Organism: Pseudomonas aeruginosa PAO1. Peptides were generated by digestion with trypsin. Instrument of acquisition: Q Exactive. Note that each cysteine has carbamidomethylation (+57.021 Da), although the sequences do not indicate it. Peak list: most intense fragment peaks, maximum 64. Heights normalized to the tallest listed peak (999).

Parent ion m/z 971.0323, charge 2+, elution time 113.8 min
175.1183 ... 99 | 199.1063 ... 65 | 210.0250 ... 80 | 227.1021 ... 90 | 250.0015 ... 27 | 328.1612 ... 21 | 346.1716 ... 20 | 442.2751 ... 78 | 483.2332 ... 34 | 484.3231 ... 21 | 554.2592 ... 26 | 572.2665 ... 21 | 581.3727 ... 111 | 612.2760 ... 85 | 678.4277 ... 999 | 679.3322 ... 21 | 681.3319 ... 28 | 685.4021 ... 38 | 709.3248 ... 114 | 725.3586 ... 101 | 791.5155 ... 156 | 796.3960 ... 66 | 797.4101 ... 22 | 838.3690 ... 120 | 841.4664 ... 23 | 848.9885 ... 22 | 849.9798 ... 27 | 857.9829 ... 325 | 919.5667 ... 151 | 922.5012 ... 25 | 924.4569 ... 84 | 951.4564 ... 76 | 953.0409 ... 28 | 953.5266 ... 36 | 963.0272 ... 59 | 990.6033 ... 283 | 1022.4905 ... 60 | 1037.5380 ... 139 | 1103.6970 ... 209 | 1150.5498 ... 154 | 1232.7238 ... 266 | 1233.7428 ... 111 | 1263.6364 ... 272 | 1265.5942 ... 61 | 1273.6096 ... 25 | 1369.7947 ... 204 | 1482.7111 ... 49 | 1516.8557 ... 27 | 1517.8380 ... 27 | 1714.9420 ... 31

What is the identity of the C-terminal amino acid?
R, that is, arginine.

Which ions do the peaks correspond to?
y1 = 175.1183, a2 = 199.1063, b2 = 227.1021, internal PTFH = 483.2332, y4 = 484.3231, b5-H2O = 554.2592, b5 = 572.2665, y5 = 581.3727, internal PTFHE = 612.2760, y6 = 678.4277, a6 = 681.3319, y12++ = 685.4021, b6 = 709.3248, internal PTFHEL = 725.3586, y7 = 791.5155, b7 = 838.3690, y15-H2O++ = 848.9885, y15++ = 857.9829, y8 = 919.5667, y16++ = 922.5012, b8 = 951.4564, y9 = 990.6033, b9 = 1022.4905, y10 = 1103.6970, b10 = 1150.5498, y11 = 1232.7238, b11 = 1263.6364, y12 = 1369.7947, y13 = 1516.8557, y15 = 1714.9420

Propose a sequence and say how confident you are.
{"PEPTFHELAQLPPPVLR": "99%"}